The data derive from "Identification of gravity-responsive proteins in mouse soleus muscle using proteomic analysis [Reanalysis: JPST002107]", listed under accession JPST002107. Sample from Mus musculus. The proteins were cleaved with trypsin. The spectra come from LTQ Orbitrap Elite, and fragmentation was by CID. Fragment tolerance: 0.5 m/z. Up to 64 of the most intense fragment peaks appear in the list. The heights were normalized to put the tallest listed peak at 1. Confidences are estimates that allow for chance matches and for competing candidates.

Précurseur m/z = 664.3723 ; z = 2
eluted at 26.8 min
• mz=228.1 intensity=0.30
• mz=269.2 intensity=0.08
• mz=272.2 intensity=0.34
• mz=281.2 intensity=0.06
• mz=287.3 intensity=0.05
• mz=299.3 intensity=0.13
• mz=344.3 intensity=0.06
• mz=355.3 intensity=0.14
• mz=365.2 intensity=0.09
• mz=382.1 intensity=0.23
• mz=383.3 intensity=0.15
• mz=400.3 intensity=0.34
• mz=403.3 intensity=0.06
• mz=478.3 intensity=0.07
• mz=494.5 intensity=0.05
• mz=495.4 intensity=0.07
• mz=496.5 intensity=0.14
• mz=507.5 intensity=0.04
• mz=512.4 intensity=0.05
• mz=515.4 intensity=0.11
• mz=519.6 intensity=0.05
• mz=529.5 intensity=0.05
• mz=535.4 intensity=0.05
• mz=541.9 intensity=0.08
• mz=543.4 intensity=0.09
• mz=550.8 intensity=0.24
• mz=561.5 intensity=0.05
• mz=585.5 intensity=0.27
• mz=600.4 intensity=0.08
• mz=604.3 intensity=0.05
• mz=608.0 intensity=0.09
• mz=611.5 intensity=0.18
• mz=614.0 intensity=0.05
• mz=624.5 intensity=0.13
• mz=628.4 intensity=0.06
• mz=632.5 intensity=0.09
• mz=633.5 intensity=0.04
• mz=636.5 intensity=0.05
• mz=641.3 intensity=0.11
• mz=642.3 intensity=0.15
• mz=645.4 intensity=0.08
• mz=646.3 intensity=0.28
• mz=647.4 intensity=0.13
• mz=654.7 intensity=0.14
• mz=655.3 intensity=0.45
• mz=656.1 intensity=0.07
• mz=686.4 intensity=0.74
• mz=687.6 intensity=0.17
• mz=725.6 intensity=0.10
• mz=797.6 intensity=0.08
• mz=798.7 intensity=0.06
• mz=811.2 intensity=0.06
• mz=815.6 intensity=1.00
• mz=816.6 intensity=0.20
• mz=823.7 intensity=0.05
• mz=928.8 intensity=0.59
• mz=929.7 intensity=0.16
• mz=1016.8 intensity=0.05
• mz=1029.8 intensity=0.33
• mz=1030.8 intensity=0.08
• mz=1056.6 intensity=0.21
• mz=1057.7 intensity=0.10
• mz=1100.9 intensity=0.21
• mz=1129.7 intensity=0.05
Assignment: INATLETK[+57.0215]QPR
ID confidence: 75%
Matched peaks: 228.1: b2; 272.2: y2; 281.2: b3-H2O; 299.3: b3; 382.1: b4-H2O or y3-H2O; 400.3: y3 or b4; 495.4: b5-H2O; 496.5: b5-NH3; 515.4: y8²⁺; 550.8: y9²⁺; 585.5: y4; 608.0: y10²⁺; 624.5: b6-H2O; 642.3: b6; 655.3: precursor-H2O²⁺; 686.4: y5; 815.6: y6; 816.6: y6 isotope; 928.8: y7; 929.7: y7 isotope; 1029.8: y8; 1030.8: y8 isotope; 1056.6: b9; 1057.7: b9 isotope; 1100.9: y9